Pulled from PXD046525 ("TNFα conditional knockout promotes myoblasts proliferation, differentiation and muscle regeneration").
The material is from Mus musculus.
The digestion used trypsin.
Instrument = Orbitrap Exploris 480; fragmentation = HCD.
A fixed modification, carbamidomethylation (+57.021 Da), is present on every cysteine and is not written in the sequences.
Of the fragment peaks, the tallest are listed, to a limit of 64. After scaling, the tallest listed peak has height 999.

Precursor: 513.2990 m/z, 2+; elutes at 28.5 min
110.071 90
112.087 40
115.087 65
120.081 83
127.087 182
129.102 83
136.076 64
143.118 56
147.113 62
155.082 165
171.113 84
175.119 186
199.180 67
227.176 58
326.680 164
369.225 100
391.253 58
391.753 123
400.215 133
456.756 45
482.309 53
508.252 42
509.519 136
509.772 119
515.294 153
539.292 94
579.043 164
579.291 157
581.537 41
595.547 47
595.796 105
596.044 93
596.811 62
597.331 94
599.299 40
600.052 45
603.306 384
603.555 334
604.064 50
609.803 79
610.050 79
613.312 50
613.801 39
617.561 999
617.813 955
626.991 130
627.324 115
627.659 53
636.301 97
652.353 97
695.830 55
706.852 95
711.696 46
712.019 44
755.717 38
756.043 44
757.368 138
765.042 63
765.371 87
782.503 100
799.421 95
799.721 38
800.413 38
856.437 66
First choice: LLFHGSPVR
Probability: 0.99
Close rivals: -
Calculated monoisotopic mass: 1024.5818 Da | Intensity explained: 16% | Cleavages seen: 5 of 8 | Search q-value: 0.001 | Protein match: Protein mono-ADP-ribosyltransferase PARP4 (Parp4, E9PYK3) | Position in protein: 428-436 | Protein's organism: Mus musculus | Residues whose order the peaks leave open: G5-V8
Fragment annotation: y1 (175.119) | y5 (515.294) | y6 (652.353) | y6 2+ (326.680) | y7 (799.421) | y7 2+ (400.215) | y8 2+ (456.756) | b2 (227.176) | a2 (199.180) | immonium H (110.071) | immonium R-NH3 (112.087) | immonium F (120.081)